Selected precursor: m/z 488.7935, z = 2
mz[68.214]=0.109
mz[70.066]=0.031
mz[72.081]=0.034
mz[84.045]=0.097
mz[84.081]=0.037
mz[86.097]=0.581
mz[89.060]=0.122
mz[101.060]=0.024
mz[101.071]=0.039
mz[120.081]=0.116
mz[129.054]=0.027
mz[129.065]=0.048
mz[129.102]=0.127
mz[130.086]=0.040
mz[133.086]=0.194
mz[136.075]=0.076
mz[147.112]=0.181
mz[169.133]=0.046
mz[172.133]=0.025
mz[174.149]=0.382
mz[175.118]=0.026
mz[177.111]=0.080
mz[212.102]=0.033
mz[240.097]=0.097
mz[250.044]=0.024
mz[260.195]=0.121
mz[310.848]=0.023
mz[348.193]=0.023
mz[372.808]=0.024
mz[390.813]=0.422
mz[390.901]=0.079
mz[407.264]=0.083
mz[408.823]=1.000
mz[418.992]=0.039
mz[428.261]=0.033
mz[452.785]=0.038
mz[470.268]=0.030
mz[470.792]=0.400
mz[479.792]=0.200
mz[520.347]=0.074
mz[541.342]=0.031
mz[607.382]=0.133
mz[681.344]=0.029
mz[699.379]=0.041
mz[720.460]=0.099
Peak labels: y1 (147.112); y2 (260.195); y3 (407.264); y4 (520.347); y5 (607.382); y6 (720.460); y1-H2O (129.102); y1-NH3 (130.086); b2-NH3 (240.097); b6-H2O (699.379); a1 (101.071); precursor-H2O++ (479.792); int(SLF) (348.193); imm. Q-NH3 (84.045); imm. K-NH3 (84.081); imm. L/I (86.097); imm. F (120.081)
Matches:
1. QQLSLFLK | 0.99
Elemental formula: C46H77N11O12; Monoisotopic mass: 975.5753 Da; Intensity explained: 38%; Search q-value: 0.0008; Organism: Saccharomyces cerevisiae; Neutral mass: 975.572 Da

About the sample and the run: Sample origin: Saccharomyces cerevisiae. Proteins were proteolysed with trypsin. Instrument: Q Exactive, HCD.